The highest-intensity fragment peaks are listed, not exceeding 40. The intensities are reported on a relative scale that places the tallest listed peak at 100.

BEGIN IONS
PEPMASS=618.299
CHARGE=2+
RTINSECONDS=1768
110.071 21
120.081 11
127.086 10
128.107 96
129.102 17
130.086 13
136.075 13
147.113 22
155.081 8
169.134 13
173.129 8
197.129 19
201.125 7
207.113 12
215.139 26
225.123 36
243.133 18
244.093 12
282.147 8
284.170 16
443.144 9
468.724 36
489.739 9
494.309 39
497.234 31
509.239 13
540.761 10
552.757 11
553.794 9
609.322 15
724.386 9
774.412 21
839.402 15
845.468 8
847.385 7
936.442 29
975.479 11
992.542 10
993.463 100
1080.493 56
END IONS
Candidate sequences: {"(ac)-LSGPDDDPLHK": "high, 99%"}
Formula: C53H82N14O20
Monoisotopic mass: 1234.5830 Da
Backbone bonds with an ion: 6 of 10
Taxon: Homo sapiens
Residues the ladder does not order: P4-D7, P8-L9
Ion assignments: 110.071 -> H immonium, 127.086 -> GP-CO internal, 128.107 -> a1, 129.102 -> y1-H2O, 130.086 -> y1-NH3, 147.113 -> y1, 155.081 -> GP internal, 215.139 -> a2, 225.123 -> b2-H2O, 243.133 -> b2, 282.147 -> b3-H2O, 284.170 -> y2, 443.144 -> PDDD internal, 468.724 -> y8²⁺, 494.309 -> y4, 497.234 -> y9²⁺, 936.442 -> y8, 993.463 -> y9, 1080.493 -> y10

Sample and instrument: Organism(s): Homo sapiens. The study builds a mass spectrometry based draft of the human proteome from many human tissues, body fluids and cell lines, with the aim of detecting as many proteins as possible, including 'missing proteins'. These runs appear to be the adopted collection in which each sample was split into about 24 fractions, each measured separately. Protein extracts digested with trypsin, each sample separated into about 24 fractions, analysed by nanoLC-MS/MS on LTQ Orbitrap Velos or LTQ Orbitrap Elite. Protein cleavage by trypsin. Fragmentation technique: HCD.